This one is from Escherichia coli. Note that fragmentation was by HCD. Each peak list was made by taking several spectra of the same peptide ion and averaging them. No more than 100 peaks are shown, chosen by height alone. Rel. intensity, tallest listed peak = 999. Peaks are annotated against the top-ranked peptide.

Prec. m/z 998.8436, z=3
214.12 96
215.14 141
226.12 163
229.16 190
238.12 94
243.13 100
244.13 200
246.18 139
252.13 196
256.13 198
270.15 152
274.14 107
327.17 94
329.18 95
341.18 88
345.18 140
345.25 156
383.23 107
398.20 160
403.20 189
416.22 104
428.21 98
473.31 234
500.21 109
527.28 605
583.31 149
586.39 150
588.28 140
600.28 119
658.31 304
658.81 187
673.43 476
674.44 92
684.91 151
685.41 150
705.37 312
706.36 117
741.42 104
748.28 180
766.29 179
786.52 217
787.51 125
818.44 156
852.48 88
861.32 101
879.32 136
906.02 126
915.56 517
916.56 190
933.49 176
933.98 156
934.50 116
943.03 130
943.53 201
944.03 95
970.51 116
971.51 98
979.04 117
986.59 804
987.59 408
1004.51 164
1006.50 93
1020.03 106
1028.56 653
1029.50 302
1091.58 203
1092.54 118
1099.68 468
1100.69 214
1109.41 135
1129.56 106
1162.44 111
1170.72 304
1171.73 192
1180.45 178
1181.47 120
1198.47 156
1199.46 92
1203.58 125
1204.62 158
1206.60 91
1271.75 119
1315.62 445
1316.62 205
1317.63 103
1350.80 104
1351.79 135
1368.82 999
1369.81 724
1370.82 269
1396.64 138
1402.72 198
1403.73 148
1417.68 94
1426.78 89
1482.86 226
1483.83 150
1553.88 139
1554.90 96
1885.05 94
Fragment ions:
  246.18 y2
  345.25 y3
  473.31 y4
  586.39 y5
  673.43 y6
  786.52 y7
  915.56 y8
  986.59 y9
  1099.68 y10
  1170.72 y11
  1271.75 y12
  1368.82 y13
  684.91 y13++
  1482.86 y14
  1553.88 y15
  1885.05 y18
  943.03 y18++
  274.14 b3
  345.18 b4
  416.22 b5
  229.16 y2-NH3
  1350.80 y13-H2O
  1351.79 y13-NH3
  256.13 b3-H2O
  327.17 b4-H2O
  398.20 b5-H2O
  214.12 internal AAA
  226.12 internal TAA-H2O
  244.13 internal TAA
  252.13 internal PTA-H2O
  270.15 internal PTA
  329.18 internal SIQ
  383.23 internal PTAL
  403.20 internal PSFA
  583.31 internal PTALAE
  674.44 y6 13C
  685.41 y13++ 13C
  916.56 y8 13C
  943.53 y18++ 13C
  944.03 y18++ 13C2
  987.59 y9 13C
  1100.69 y10 13C
  1171.73 y11 13C
  1369.81 y13 13C
  1370.82 y13 13C2
  1554.90 y15 13C
Hits:
* TTAAACLM[+15.9949]TETPSFANPTALAELSIQVVK	99%
Formula: C130H216N32O44S2
Monoisotopic mass: 2993.5090 Da
Share of listed intensity explained: 54%
Backbone bonds with an ion: 18 of 28
Order not fixed by the main ion series: T1-A3, C6-T11, P12-F14, V28-K29